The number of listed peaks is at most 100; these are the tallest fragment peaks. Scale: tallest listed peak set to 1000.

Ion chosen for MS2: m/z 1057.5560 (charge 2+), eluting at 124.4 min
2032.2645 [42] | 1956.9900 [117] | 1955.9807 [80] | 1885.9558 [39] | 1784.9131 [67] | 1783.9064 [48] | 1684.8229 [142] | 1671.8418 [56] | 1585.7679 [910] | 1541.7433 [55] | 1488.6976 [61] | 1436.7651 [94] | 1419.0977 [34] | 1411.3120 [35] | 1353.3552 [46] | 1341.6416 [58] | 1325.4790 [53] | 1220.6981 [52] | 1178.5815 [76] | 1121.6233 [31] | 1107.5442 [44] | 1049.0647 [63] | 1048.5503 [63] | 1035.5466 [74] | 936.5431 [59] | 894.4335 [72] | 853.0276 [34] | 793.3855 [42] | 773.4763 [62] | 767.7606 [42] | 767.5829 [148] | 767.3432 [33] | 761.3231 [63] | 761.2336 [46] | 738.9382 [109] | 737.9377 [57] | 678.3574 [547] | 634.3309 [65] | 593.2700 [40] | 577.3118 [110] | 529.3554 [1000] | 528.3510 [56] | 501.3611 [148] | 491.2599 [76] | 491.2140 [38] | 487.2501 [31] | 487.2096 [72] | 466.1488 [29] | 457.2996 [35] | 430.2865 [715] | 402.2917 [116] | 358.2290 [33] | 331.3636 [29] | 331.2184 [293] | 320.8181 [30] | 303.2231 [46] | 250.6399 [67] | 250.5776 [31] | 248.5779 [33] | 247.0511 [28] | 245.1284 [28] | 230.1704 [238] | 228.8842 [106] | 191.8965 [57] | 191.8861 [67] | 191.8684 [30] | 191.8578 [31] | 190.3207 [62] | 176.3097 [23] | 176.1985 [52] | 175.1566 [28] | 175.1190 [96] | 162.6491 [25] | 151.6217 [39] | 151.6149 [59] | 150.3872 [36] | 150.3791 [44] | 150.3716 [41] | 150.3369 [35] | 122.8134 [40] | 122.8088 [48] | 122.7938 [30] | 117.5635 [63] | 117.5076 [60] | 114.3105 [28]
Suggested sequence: (+229.16)-TVVPFYANVTDTPAAYR (confidence 0.99)
Molecular formula: C95[13C]4H149N22[15N]O28
Monoisotopic mass: 2113.1047 Da
Precursor neutral mass: 2113.097 Da
Stretches of unproven order: P4-F5, P13-Y16
Assignments: 529.3554 [b3+], 1585.7679 [y14+], 430.2865 [b2+], 678.3574 [y6+], 331.2184 [b1+], 230.1704 [intact tag], 501.3611 [a3+], 1684.8229 [y15+], 402.2917 [a2+], 577.3118 [y5+], 175.1190 [y1+], 1436.7651 [b11+], 1178.5815 [y11+], 894.4335 [y8+], 1784.9131 [y16+ iso1], 1048.5503 [precursor-H2O++], 773.4763 [b5+], 936.5431 [b6+], 1341.6416 [y12+], 1220.6981 [b9+], 1783.9064 [y16+], 303.2231 [a1+], 1107.5442 [y10+], 793.3855 [y7+], 593.2700 [PFYAN internal], 1121.6233 [b8+], 245.1284 [PF internal]

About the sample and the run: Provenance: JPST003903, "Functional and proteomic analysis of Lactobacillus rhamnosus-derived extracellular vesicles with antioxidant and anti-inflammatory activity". The sample derives from Lacticaseibacillus rhamnosus. Experimental condition: strain: BS-Pro-8 (KCTC 15876BP); material: bacterial vesicles (extracellular vesicles and cell-derived vesicles, pooled); method: TMT 6-plex, nano-LC C18, Orbitrap Exploris 480; tmt channels: extracellular vesicles and cell-derived vesicles. The digesting enzyme was trypsin. Ions fragmented via HCD.